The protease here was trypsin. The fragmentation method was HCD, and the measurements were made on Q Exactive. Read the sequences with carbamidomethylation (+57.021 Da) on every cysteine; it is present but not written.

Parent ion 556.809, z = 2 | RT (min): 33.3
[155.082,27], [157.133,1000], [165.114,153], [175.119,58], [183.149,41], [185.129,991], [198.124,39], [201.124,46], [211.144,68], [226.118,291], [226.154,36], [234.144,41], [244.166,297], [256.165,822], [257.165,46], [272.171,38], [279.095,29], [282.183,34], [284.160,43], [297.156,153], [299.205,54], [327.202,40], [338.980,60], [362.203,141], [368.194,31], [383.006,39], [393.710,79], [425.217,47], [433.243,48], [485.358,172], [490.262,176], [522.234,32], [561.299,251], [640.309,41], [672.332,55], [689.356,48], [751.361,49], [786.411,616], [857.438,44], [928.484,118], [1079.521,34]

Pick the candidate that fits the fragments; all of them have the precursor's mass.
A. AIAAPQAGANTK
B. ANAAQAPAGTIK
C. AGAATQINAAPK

AIAAPQAGANTK, choice A. Count of matched b and y ions: 11 for A, 0 for B and 1 for C.

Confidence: near certain, 99%
Peak labels: 157.13 = a2, 185.13 = b2, 198.12 = internal PQ-CO, 226.12 = internal PQ, 256.17 = b3, 297.16 = internal APQ, 299.21 = a4, 327.20 = b4, 362.20 = y3, 368.19 = internal AAPQ, 393.71 = y8++, 425.22 = internal PQAGA, 433.24 = y4, 490.26 = y5, 561.30 = y6, 672.33 = y7-NH3, 689.36 = y7, 786.41 = y8, 928.48 = y10